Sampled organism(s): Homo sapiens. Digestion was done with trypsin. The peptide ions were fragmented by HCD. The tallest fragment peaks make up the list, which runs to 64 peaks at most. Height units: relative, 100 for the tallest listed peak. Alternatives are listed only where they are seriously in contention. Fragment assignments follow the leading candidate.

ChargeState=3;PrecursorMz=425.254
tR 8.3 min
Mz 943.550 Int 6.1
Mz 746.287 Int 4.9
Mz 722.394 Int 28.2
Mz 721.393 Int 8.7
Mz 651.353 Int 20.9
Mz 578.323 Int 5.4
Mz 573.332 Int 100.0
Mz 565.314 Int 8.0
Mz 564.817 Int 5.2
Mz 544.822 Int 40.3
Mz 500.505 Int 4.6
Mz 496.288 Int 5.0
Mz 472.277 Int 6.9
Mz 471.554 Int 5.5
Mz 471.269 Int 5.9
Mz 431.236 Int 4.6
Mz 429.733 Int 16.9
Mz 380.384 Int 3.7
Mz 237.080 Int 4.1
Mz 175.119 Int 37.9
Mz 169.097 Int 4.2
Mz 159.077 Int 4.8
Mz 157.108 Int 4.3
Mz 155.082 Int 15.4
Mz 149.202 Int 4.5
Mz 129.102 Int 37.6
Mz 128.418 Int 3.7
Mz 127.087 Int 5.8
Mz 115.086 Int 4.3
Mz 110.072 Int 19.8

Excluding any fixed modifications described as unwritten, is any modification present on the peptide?
Nope.

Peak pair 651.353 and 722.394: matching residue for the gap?
The step is 71.041; alanine (A) has residue mass 71.037 and matches it.

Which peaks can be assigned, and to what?
- 175.12: y1 +R
- 651.35: y5
- 722.39: y6 +A
- 496.29: y8 2+ +IR
- 544.82: y9 2+ +P
- 573.33: y10 2+ +G
- 157.11: y1-H2O
- 431.24: y7-NH3 2+
- 564.82: y10-NH3 2+
- 169.10: b2-NH3
- 127.09: GP-CO internal
- 155.08: GP internal
- 110.07: immonium H

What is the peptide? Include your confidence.
KGPIRAPEHLR (confidence 99%)